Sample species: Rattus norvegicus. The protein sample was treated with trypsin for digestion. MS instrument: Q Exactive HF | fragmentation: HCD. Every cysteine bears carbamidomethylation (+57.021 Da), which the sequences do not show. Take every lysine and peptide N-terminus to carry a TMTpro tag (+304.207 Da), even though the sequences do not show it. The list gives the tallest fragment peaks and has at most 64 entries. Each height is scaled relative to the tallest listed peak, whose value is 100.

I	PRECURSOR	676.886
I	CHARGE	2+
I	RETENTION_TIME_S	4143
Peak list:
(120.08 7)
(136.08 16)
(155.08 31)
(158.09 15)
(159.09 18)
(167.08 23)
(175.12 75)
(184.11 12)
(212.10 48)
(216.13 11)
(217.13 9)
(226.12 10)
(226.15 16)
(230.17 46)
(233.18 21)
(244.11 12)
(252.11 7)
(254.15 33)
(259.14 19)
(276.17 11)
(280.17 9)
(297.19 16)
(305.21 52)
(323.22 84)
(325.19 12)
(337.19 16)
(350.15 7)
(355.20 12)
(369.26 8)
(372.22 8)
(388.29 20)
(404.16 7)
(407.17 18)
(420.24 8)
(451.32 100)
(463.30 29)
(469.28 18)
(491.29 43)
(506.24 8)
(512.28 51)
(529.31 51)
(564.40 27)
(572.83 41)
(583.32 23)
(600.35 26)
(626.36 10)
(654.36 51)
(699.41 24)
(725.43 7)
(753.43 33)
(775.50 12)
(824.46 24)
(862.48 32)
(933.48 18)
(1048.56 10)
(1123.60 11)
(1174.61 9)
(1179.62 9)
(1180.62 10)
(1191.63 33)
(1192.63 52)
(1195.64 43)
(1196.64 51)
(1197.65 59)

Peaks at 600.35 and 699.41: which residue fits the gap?
That is a gap of 99.06, so it matches valine (V) (residue mass 99.07).

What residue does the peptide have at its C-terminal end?
R, arginine.

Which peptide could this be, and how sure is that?
#1 WYVAPGVTR, secure

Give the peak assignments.
mz,ion
175.12,y1
305.21,cleaved tag
512.28,y5-NH3
654.36,b2
529.31,y5
491.29,b1
254.15,internal-PGV
753.43,b3
862.48,y8
463.30,a1
600.35,y6
824.46,b4
699.41,y7
583.32,y6-NH3
259.14,y2-NH3
159.09,imm W
136.08,imm Y
158.09,y1-NH3
355.20,internal-PGVT
325.19,internal-VAPG
276.17,y2
626.36,a2
226.12,internal-APG
725.43,a3

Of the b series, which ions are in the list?
b1, b2, b3 and b4.

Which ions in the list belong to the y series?
y1, y2, y5, y6, y7 and y8.